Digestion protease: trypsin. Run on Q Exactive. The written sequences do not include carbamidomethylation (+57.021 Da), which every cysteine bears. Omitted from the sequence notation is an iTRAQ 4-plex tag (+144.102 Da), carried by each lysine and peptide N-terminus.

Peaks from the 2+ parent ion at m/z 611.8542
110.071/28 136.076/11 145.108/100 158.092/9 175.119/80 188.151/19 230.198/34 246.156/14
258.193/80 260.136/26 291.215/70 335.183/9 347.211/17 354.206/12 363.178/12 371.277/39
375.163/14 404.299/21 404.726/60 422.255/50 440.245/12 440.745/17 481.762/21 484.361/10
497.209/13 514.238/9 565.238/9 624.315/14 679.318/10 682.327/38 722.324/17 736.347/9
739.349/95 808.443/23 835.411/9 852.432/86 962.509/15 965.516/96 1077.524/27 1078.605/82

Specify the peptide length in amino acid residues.
10 residues in total.

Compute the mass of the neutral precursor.
From (m/z − 1.00728) × 2 we get 1221.694 Da.

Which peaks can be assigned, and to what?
[(175.119, "y1 +R"), (514.238, "y4 +HSD"), (682.327, "y6 +PA"), (739.349, "y7 +G"), (852.432, "y8 +L"), (965.516, "y9 +I"), (258.193, "b1 +I"), (371.277, "b2 +I"), (484.361, "b3 +L"), (158.092, "y1-NH3"), (497.209, "y4-NH3"), (722.324, "y7-NH3"), (835.411, "y8-NH3"), (230.198, "a1"), (363.178, "internal GPAH"), (110.071, "H immonium"), (145.108, "whole tag")]

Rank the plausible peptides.
IILGPAHSDR - 99%